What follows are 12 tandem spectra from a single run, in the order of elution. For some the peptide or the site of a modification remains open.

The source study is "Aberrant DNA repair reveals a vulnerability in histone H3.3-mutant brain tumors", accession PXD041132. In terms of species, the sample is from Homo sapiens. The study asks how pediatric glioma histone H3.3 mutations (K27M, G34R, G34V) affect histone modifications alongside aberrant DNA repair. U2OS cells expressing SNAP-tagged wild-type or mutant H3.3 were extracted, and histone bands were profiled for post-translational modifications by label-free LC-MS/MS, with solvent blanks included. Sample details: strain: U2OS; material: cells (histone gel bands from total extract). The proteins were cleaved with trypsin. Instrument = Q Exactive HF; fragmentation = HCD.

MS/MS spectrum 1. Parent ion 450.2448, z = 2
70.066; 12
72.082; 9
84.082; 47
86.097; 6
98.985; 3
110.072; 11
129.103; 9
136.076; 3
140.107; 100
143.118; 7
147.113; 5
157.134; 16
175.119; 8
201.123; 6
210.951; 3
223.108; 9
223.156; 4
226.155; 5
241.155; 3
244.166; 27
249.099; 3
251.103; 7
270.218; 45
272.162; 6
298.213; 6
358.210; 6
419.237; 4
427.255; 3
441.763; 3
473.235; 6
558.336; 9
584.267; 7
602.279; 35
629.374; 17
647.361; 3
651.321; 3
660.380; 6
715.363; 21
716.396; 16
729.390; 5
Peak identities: 70.066 imm P, 84.082 imm K-NH3, 86.097 imm L/I, 129.103 y1-H2O, 147.113 y1, 157.134 a1, 226.155 y2-H2O, 244.166 y2, 270.218 a2, 298.213 b2, 358.210 y3, 427.255 b3, 473.235 y4, 584.267 y5-H2O, 602.279 y5, 715.363 y6
Call: K[+56.0262]LEDNPK, probability 90%
Chemical formula: C39H66N10O14
Calculated mass: 898.4760 Da
Share of listed intensity explained: 51%
Taxon: Homo sapiens

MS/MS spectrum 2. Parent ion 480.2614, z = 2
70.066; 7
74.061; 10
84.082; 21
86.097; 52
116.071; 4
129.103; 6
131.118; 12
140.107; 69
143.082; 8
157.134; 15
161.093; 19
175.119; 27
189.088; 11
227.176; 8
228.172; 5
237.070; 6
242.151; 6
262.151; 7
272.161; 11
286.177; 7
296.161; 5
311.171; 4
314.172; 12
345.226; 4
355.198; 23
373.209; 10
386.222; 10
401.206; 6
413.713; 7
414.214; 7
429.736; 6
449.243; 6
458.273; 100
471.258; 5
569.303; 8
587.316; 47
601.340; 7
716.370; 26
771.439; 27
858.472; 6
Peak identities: 70.066 imm P, 74.061 a1, 161.093 a2, 175.119 y1, 189.088 b2, 262.151 y2, 272.161 internal-SK[+56.0262], 286.177 internal-K[+56.0262]E-CO, 296.161 internal-K[+56.0262]E-H2O, 314.172 internal-K[+56.0262]E, 355.198 b3-H2O, 373.209 b3, 386.222 y6(2+), 401.206 internal-SK[+56.0262]E, 429.736 y7(2+), 458.273 y4, 471.258 parent-H2O(2+), 569.303 y5-H2O, 587.316 y5, 771.439 y6, 858.472 y7
Call: TSK[+56.0262]EPVSR, probability 90%
Chemical formula: C40H70N12O15
Calculated mass: 958.5084 Da
Share of listed intensity explained: 57%
Taxon: Homo sapiens

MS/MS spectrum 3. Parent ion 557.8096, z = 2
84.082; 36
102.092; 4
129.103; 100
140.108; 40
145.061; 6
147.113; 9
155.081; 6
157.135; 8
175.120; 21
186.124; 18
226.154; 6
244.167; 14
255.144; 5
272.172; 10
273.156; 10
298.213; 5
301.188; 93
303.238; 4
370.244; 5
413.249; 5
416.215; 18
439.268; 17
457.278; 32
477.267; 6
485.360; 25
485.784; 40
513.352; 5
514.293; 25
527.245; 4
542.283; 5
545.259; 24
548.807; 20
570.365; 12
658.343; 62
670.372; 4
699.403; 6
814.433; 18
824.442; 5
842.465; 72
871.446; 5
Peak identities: 84.082 imm K-NH3, 129.103 y1-H2O, 145.061 b2, 147.113 y1, 155.081 internal-GP, 186.124 internal-GK, 226.154 y2-H2O, 244.167 y2, 255.144 b3-H2O, 273.156 b3, 298.213 internal-K[+56.0262]L, 301.188 y3, 370.244 internal-GKK[+56.0262], 416.215 y4, 439.268 b4-H2O, 457.278 b4, 477.267 y8-NH3(2+), 485.784 y8(2+), 514.293 y9(2+), 527.245 y5-H2O, 542.283 internal-K[+56.0262]LED, 545.259 y5, 548.807 parent-H2O(2+), 570.365 b5, 658.343 y6, 699.403 b6, 814.433 b7, 842.465 y7, 871.446 b8
Call: SGKK[+56.0262]LEDGPK, probability 90%
Chemical formula: C48H83N13O17
Calculated mass: 1113.6030 Da
Share of listed intensity explained: 84%

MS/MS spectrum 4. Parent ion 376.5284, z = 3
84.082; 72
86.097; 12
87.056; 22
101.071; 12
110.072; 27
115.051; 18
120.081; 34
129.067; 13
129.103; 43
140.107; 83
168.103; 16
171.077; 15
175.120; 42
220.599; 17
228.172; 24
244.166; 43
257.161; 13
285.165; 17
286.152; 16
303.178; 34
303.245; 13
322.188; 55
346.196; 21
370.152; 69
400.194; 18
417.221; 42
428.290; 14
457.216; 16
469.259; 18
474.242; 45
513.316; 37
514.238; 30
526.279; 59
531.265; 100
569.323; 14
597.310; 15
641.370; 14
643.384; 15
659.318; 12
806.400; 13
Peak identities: 87.056 imm N, 101.071 imm Q, 110.072 imm H, 115.051 internal-GG, 120.081 imm F, 129.067 internal-GA, 175.120 y1, 286.152 y2-NH3, 303.178 y2, 322.188 b2, 400.194 y3-NH3, 417.221 y3, 457.216 y4-NH3, 469.259 b3, 474.242 y4, 514.238 y5-NH3, 526.279 b4, 531.265 y5, 569.323 a5, 597.310 b5, 659.318 y7, 806.400 y8
Call: K[+56.0262]HFGAGGNQR, probability 85%
Chemical formula: C48H74N18O14
Calculated mass: 1126.5632 Da
Share of listed intensity explained: 55%
Taxon: Homo sapiens

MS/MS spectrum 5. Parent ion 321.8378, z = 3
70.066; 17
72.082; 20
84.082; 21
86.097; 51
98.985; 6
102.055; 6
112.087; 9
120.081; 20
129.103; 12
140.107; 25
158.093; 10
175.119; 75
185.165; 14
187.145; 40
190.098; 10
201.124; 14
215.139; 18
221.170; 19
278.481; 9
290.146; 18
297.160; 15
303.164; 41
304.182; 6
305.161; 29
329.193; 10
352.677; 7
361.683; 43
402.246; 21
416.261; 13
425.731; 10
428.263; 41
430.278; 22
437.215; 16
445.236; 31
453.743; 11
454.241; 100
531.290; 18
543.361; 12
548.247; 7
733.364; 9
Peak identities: 102.055 imm E, 112.087 imm R-NH3, 120.081 imm F, 158.093 y1-NH3, 175.119 y1, 290.146 y2, 352.677 y5-H2O(2+), 361.683 y5(2+), 437.215 y3, 453.743 y6(2+), 548.247 y4-H2O
Call: GK[+56.0262]REFDR, probability 90%
Chemical formula: C41H66N14O13
Calculated mass: 962.4934 Da
Share of listed intensity explained: 25%
Taxon: Homo sapiens

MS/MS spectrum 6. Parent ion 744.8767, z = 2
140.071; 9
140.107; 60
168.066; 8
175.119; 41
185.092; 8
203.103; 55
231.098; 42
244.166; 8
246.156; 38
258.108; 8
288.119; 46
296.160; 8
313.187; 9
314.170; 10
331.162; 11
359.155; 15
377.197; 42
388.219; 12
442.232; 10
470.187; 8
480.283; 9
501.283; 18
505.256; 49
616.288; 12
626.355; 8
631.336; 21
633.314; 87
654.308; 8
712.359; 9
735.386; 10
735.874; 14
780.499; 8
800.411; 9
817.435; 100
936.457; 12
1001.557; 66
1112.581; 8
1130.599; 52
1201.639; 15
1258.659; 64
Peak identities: 175.119 y1, 203.103 a2, 231.098 b2, 246.156 y2, 258.108 internal-EGA, 288.119 b3, 296.160 internal-EK[+56.0262]-H2O, 313.187 internal-K[+56.0262]Q, 314.170 internal-EK[+56.0262], 331.162 a4, 359.155 b4, 377.197 y3, 442.232 internal-GAEK[+56.0262], 470.187 b5-H2O, 501.283 y7(2+), 505.256 y4, 616.288 y5-NH3, 626.355 internal-EK[+56.0262]K[+56.0262]Q, 633.314 y5, 654.308 b6-H2O, 735.874 parent-H2O(2+), 800.411 y6-NH3, 817.435 y6, 1001.557 y7, 1112.581 y8-H2O, 1130.599 y8, 1201.639 y9, 1258.659 y10
Call: TEGAEK[+56.0262]K[+56.0262]QQMAR, probability 90%
Chemical formula: C61H105N19O22S
Calculated mass: 1487.7402 Da
Share of listed intensity explained: 83%
Taxon: Homo sapiens

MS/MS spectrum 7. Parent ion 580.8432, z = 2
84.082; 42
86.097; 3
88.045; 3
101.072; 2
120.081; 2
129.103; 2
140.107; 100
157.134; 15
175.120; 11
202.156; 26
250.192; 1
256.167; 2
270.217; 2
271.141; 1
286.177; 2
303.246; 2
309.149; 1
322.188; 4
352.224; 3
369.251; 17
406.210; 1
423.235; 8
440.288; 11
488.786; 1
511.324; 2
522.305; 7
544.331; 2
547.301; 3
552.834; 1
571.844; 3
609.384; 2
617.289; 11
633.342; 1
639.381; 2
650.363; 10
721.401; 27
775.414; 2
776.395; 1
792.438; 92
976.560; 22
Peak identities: 101.072 imm Q, 120.081 imm F, 157.134 a1, 175.120 y1, 256.167 b4(2+), 271.141 internal-AAQ, 322.188 y2, 352.224 b2-NH3, 369.251 b2, 406.210 y3-NH3, 423.235 y3, 440.288 b3, 488.786 y8(2+), 511.324 b4, 522.305 y4, 571.844 parent-H2O(2+), 633.342 y5-NH3, 639.381 b5, 650.363 y5, 721.401 y6, 775.414 y7-NH3, 792.438 y7, 976.560 y8
Call: K[+56.0262]K[+56.0262]AAQVTFR, probability 80%; [+56.0262]-KK[+56.0262]AAQVTFR, probability 5%
Taxon: Homo sapiens

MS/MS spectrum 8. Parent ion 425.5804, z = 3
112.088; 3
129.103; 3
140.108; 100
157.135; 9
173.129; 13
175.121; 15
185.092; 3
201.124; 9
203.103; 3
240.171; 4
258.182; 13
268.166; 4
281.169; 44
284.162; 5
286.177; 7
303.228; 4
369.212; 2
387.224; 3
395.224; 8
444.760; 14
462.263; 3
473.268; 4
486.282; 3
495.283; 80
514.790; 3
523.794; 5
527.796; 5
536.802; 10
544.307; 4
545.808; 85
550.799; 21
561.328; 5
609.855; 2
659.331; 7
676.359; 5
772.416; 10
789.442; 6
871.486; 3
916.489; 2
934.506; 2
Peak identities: 112.088 imm R-NH3, 157.135 a1, 173.129 internal-TV-CO, 175.121 y1, 185.092 internal-TT-H2O, 201.124 internal-TV, 203.103 internal-TT, 258.182 a2, 268.166 b2-H2O, 281.169 y4(2+), 286.177 b2, 369.212 b3-H2O, 387.224 b3, 395.224 y6(2+), 444.760 y7(2+), 462.263 y3, 486.282 y8-H2O(2+), 495.283 y8(2+), 536.802 y9-H2O(2+), 544.307 y4-NH3, 545.808 y9(2+), 561.328 y4, 659.331 y5-NH3, 676.359 y5, 772.416 y6-NH3, 789.442 y6, 871.486 y7-NH3
Call: K[+56.0262]TTVLDVMRR, probability 70%; [+56.0262]-KTTVLDVMRR, probability 20%

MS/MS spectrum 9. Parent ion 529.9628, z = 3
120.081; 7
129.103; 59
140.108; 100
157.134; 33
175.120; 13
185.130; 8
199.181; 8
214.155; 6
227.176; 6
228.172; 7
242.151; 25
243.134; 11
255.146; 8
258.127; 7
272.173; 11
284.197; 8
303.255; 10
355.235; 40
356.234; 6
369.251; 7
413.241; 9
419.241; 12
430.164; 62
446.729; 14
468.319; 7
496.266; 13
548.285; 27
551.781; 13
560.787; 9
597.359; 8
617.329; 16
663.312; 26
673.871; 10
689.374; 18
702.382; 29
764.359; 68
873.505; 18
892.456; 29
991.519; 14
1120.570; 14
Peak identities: 120.081 imm F, 157.134 a1, 175.120 y1, 199.181 internal-LI-CO, 214.155 a2, 227.176 internal-LI, 228.172 internal-VK, 242.151 b2, 243.134 internal-IE, 255.146 y2-NH3, 272.173 y2, 284.197 internal-GLI, 355.235 b3, 413.241 internal-GLIE, 419.241 y3, 446.729 y7(2+), 468.319 b4, 496.266 y8(2+), 548.285 y4, 551.781 y9-H2O(2+), 560.787 y9(2+), 597.359 b5, 617.329 y10(2+), 663.312 y5, 673.871 y11(2+), 702.382 y12(2+), 764.359 y6, 892.456 y7, 991.519 y8, 1120.570 y9
Call: K[+56.0262]GLIEVKTDEFPR, probability 60%; [+56.0262]-KGLIEVKTDEFPR, probability 25%
Taxon: Homo sapiens

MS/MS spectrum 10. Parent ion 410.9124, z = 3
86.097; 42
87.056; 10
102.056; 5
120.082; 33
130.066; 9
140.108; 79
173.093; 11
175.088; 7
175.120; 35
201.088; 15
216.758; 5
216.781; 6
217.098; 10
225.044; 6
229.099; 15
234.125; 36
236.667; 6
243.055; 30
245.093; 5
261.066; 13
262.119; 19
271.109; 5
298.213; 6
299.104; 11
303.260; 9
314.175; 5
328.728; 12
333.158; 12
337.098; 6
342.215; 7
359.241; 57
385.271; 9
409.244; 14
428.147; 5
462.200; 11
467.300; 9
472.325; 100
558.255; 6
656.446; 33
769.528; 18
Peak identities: 86.097 imm L/I, 87.056 a1, 102.056 imm E, 120.082 imm F, 173.093 internal-AE-CO, 175.120 y1, 201.088 internal-AE, 234.125 a2, 236.667 y3(2+), 245.093 b2-NH3, 262.119 b2, 298.213 internal-LK[+56.0262], 314.175 internal-AEL, 328.728 y4(2+), 333.158 b3, 342.215 y2-NH3, 359.241 y2, 385.271 y5(2+), 462.200 b4, 472.325 y3, 558.255 b5-NH3, 656.446 y4, 769.528 y5
Call: NFAELK[+56.0262]IK[+56.0262]R, probability 90%
Chemical formula: C57H95N15O15
Calculated mass: 1229.7132 Da
Share of listed intensity explained: 67%
Taxon: Homo sapiens

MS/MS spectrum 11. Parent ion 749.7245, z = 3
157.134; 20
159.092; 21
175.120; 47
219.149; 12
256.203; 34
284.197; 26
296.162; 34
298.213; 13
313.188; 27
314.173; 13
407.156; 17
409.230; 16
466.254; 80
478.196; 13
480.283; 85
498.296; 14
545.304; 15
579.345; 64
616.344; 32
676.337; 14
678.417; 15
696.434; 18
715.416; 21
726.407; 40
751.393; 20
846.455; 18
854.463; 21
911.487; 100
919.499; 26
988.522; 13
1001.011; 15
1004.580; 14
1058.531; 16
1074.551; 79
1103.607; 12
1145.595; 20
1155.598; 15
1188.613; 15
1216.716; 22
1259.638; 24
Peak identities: 175.120 y1, 256.203 internal-K[+56.0262]V-CO, 284.197 internal-K[+56.0262]V, 296.162 b2-H2O, 314.173 b2, 407.156 internal-YEN, 409.230 y3, 466.254 y4, 478.196 internal-YENA, 480.283 b3-H2O, 498.296 b3, 579.345 y5, 678.417 b5-H2O, 696.434 b5, 726.407 y6, 854.463 y7, 911.487 y8, 988.522 b7, 1074.551 y9, 1145.595 y10, 1155.598 b9-H2O, 1259.638 y11
Call: EK[+56.0262]K[+56.0262]VVYENAYGQFIGPHR, probability 85%
Chemical formula: C104H155N27O29
Calculated mass: 2246.1484 Da
Share of listed intensity explained: 70%
Taxon: Homo sapiens

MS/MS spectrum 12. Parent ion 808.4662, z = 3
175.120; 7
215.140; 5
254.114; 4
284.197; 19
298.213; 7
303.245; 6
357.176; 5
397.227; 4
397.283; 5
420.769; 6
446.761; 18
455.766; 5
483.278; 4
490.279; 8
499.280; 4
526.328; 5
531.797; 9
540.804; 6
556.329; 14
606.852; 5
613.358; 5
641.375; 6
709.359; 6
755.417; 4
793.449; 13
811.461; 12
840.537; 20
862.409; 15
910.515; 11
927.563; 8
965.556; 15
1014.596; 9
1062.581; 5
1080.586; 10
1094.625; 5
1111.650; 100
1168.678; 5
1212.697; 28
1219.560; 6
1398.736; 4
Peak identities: 175.120 y1, 215.140 internal-TL, 284.197 b2, 298.213 internal-K[+56.0262]L, 397.227 b7-H2O(2+), 397.283 b3, 420.769 y7(2+), 446.761 b8-H2O(2+), 455.766 b8(2+), 490.279 b9-H2O(2+), 499.280 b9(2+), 526.328 b4, 540.804 b10-H2O(2+), 556.329 y10(2+), 606.852 y11(2+), 613.358 b5, 793.449 b7-H2O, 811.461 b7, 840.537 y7, 910.515 b8, 927.563 y8, 1014.596 y9, 1080.586 b10-H2O, 1094.625 y10-NH3, 1111.650 y10, 1212.697 y11
Call: VK[+56.0262]LESPTVSTLTPSSPGK[+56.0262]LLTR, probability 85%
Chemical formula: C108H187N27O35
Calculated mass: 2422.3683 Da
Share of listed intensity explained: 78%
Taxon: Homo sapiens